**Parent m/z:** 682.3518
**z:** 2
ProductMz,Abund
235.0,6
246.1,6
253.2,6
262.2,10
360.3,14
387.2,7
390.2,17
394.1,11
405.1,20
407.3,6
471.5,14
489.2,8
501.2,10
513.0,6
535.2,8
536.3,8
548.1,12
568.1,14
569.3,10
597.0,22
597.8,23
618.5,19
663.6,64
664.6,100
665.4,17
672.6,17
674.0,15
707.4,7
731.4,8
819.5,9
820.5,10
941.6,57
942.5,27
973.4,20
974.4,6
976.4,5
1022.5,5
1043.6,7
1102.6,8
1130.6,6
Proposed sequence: SFSTPLNQVQSR (confidence 99%)
PTMs: none
Elemental formula: C58H94N18O20
Share of listed intensity explained: 28%
Cleavages seen: 6 of 11
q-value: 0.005
Annotated peaks:
* 941.6 = y8
* 942.5 = y8 iso1
* 405.1 = b4-H2O
* 390.2 = y3
* 471.5 = y8(2+)
* 262.2 = y2
* 489.2 = y4
* 1102.6 = b10
* 731.4 = y6
* 235.0 = b2
* 513.0 = y9-H2O(2+)

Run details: Organism(s): Populus tremula x Populus alba. Conditions of this sample: strain: INRA 717-1B4; material: leaf; extract: chitin bead affinity pull-down, SDS-PAGE gel slice in-gel tryptic digest. Proteins were digested with trypsin. The instrument was LTQ Orbitrap Velos. Fragment tolerance: 0.5 m/z.